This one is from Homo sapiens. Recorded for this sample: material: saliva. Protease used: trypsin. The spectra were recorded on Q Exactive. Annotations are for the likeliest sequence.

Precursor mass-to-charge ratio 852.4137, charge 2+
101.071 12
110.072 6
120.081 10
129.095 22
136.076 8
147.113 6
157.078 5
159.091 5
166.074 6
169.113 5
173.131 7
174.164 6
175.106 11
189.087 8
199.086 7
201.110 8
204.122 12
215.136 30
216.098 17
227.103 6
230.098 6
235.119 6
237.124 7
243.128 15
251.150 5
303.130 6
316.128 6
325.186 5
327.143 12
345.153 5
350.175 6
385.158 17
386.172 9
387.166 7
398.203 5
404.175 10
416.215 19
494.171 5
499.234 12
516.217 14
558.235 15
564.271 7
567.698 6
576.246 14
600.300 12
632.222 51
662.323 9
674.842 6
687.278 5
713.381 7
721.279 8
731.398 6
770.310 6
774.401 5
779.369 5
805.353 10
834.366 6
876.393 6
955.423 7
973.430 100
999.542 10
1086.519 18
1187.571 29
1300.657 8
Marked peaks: y_1 +K at 147.11, y_4 +PDG at 416.22, y_5 +C(cam) at 576.25, y_7 +TQ at 805.35, y_8 +A at 876.39, y_9 +P at 973.43, y_10 +L at 1086.52, y_11 +T at 1187.57, y_12 +L at 1300.66, b_2 +TS at 189.09, b_4 +SQ at 404.18, b_7 +LTL at 731.40, y_4-18 at 398.20, y_5-18 at 558.24, y_6-17 at 687.28, y_9-18 at 955.42, b_4-18 at 386.17, b_6-18 at 600.30, b_7-18 at 713.38, int(SQ) at 216.10, int(SSQ) at 303.13, Imm-Q at 101.07
First choice: TSSQLTLPATQC(cam)PDGK - 99%
Mods: carbamidomethylation on C12
Calculated mass: 1702.8196 Da
Precursor mass error: -4.0 ppm
Matched intensity: 45%
Neutral mass: 1702.813 Da
Stretches of unproven order: T1-S2, S3-Q4, T10-Q11, P13-G15